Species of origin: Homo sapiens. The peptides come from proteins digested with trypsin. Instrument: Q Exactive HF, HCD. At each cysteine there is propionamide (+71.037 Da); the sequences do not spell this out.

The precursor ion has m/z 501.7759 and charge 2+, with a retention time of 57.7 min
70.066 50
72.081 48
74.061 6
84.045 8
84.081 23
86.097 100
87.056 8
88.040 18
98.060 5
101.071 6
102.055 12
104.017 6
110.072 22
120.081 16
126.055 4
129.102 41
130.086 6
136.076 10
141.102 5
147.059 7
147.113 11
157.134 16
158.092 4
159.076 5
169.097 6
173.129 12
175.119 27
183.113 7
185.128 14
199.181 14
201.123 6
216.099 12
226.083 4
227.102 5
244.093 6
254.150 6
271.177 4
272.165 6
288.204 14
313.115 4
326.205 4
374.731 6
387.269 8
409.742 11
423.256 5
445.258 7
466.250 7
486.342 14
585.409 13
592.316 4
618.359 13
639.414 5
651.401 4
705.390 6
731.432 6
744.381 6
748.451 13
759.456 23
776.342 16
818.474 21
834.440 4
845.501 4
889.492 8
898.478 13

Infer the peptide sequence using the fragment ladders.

The precursor appears at m/z 501.7759 with charge 2+; its neutral mass is 1001.537 Da.

y ladder as read from the C-terminus, with water plus a proton (19.018) as the base:
y1 175.119: +156.101 = R
y2 288.204: +113.085 = L/I
y3 387.269: +99.065 = V
y4 486.342: +99.073 = V
y5 585.409: +99.067 = V
y6 759.456: +174.047 = C(+71.04)
The whole peptide (MH+) lies 243.09 above the last y ion, matching perhaps D + Q, or E + N, or G + W (order unknown)

What the steps support is (243.09 Da)CVVVLR; they leave the rest open. Read L as L or I.

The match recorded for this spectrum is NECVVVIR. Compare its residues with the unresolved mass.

NE accounts for the 243.09 gap (calc. 243.086).
The peptide's calculated mass is 1001.533 Da.

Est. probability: 99%
Peaks accounted for: immonium V at 72.081; immonium E-H2O at 84.045; immonium L/I at 86.097; a1 at 87.056; immonium E at 102.055; y1-NH3 at 158.092; y1 at 175.119; a2 at 216.099; b2-H2O at 226.083; b2 at 244.093; y2-NH3 at 271.177; y2 at 288.204; y3 at 387.269; y4 at 486.342; y5 at 585.409; y6 at 759.456